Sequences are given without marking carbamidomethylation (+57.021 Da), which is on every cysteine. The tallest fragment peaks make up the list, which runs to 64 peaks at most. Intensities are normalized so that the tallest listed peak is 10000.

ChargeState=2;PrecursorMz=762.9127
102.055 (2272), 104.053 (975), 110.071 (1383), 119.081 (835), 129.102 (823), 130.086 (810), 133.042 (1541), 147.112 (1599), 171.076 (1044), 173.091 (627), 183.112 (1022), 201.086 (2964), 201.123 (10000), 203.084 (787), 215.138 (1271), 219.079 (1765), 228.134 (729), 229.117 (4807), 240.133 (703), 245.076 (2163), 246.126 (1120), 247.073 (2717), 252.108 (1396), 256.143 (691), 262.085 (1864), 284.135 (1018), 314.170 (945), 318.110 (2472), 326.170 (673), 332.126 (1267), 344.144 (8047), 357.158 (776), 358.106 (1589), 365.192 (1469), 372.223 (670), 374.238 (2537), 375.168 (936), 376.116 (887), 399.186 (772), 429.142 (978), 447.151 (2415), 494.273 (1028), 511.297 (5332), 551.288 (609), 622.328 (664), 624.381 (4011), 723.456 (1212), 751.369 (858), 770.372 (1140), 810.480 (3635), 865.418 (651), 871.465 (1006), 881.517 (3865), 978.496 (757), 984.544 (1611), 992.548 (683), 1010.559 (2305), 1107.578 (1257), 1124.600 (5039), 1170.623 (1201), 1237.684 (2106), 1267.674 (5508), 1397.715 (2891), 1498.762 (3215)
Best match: (carb)-TIPWLEDRVPQK - very weak
Precursor neutral mass: 1523.811 Da
Peaks accounted for:
102.055,imm(E)
129.102,y1-H2O
130.086,y1-NH3
147.112,y1
240.133,b2-H2O
372.223,y3
871.465,y7
984.544,y8
1170.623,y9
1267.674,y10

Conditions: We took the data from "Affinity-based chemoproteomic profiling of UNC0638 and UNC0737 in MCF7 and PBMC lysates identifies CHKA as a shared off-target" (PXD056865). The sample derives from Homo sapiens. Conditions of this sample: strain: peripheral blood mononuclear cells; material: whole cell lysate; extract: affinity pull-down on immobilised UNC0965 (biotinylated UNC0638). The enzyme used for digestion was trypsin. Spectrometer: Q Exactive. The peak lists were processed by MaxQuant, which moves fragments of known charge to their 1+ m/z.